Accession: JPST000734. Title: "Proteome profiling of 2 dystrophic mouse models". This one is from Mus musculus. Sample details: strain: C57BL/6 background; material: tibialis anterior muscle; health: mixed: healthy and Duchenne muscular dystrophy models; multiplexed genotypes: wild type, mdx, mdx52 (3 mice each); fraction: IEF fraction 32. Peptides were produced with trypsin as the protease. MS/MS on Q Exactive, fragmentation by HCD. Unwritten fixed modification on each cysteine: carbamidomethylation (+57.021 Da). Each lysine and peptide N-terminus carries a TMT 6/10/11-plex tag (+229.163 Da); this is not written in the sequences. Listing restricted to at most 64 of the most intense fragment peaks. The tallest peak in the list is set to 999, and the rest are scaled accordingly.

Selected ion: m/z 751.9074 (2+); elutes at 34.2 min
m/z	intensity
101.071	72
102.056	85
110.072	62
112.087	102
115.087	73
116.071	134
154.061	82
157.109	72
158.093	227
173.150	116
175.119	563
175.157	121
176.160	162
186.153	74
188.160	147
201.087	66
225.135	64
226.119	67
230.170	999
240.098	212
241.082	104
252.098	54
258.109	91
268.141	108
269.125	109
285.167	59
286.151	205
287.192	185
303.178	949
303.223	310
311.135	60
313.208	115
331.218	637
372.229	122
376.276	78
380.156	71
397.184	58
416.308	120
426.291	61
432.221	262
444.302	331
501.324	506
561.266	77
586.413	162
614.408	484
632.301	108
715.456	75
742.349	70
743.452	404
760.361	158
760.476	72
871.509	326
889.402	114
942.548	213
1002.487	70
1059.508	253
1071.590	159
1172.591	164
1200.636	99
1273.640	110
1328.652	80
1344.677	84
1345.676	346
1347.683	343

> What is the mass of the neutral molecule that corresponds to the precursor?
With 1.00728 as the proton mass, (m/z − 1.00728) × 2 = 1501.800 Da.

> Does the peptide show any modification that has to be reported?
Nope.

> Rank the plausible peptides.
TLGLEQAEEQR (confidence 99%)

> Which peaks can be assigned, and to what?
101.07 Imm-Q
102.06 Imm-E
112.09 Imm-R-NH3
157.11 y1-H2O
158.09 y1-NH3
175.12 y1
201.09 int(AE)
230.17 intact tag
240.10 int(EQ-H2O)
258.11 int(EQ)
285.17 y2-H2O
286.15 y2-NH3
303.18 y2
303.22 a1
331.22 b1
416.31 a2
426.29 b2-H2O
432.22 y3
444.30 b2
501.32 b3
561.27 y4
586.41 a4
614.41 b4
632.30 y5
715.46 a5
742.35 y6-H2O
743.45 b5
760.36 y6
871.51 b6
889.40 y7
942.55 b7
1002.49 y8
1059.51 y9
1071.59 b8
1172.59 y10
1200.64 b9

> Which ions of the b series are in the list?
b1, b2, b3, b4, b5, b6, b7, b8 and b9.

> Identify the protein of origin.
Kelch-like protein 40 (Klhl40, Q9D783), residues 2 to 12.